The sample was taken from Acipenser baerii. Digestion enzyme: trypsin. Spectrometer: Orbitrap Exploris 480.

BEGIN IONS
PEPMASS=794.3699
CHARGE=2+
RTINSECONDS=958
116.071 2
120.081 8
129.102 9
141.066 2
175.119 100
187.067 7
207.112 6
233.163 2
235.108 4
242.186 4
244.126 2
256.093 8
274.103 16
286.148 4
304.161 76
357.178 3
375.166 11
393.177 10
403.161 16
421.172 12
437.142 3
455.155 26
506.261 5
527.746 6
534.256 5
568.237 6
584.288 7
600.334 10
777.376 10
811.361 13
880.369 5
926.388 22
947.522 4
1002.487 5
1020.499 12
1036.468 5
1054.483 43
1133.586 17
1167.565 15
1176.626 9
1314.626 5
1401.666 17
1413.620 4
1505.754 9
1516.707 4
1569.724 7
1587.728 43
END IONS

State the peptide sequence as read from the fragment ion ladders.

Precursor: m/z 794.3699; charge: 2+; neutral mass: 1586.725 Da.

y ions, from the C-terminus, starting at water plus a proton (19.018):
y1 175.119: +156.101 = R
y2 304.161: +129.042 = E
y3 455.155: +150.994 = C(+47.98)
y4 568.237: +113.082 = L/I
y6 811.361: +243.124 = a gap, perhaps D + K, or R + S
y7 926.388: +115.027 = D
y8 1054.483: +128.095 = K
y9 1167.565: +113.082 = L/I
y10 1314.626: +147.061 = F
y11 1401.666: +87.040 = S
y12 1516.707: +115.041 = D
MH+ minus the last y ion: 71.03 = A

b ladder, starting at 1.007 for a proton, read from the N-terminus:
b? 274.103: +273.096 = a gap, perhaps S + W
b? 421.172: +147.069 = F
b? 534.256: +113.084 = L/I
b? 777.376: +243.120 = a gap, perhaps D + K, or G + W, or R + S
b? 1020.499: +243.123 = a gap, perhaps D + K, or R + S
b? 1133.586: +113.087 = L/I
b? 1413.620: +280.034 = a gap, perhaps C(+45.99) + M
Last b -> MH+ - H2O (whole peptide): 156.10 = R

These singly charged ions give only part of the sequence: ADSFLKD[243.123]LC[+47.9847]ER. L = Leu or Ile.

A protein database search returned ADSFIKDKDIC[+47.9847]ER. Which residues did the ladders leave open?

KD accounts for the 243.123 gap (calc. 243.122).
Peptide mass: 1586.725 Da (calculated).

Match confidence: high, 90%
Peaks accounted for: 120.08 = immonium F, 175.12 = y1, 207.11 = int(SF-CO), 235.11 = int(SF), 242.19 = int(IK), 256.09 = b3-H2O, 274.10 = b3, 286.15 = y2-H2O, 304.16 = y2, 393.18 = a4, 403.16 = b4-H2O, 421.17 = b4, 437.14 = y3-H2O, 455.16 = y3, 506.26 = a5, 527.75 = y8²⁺, 534.26 = b5, 568.24 = y4, 584.29 = y9²⁺, 777.38 = b7, 811.36 = y6, 926.39 = y7, 1002.49 = b9-H2O, 1020.50 = b9, 1036.47 = y8-H2O, 1054.48 = y8, 1133.59 = b10, 1167.57 = y9, 1314.63 = y10, 1401.67 = y11, 1413.62 = b12, 1516.71 = y12, 1587.73 = parent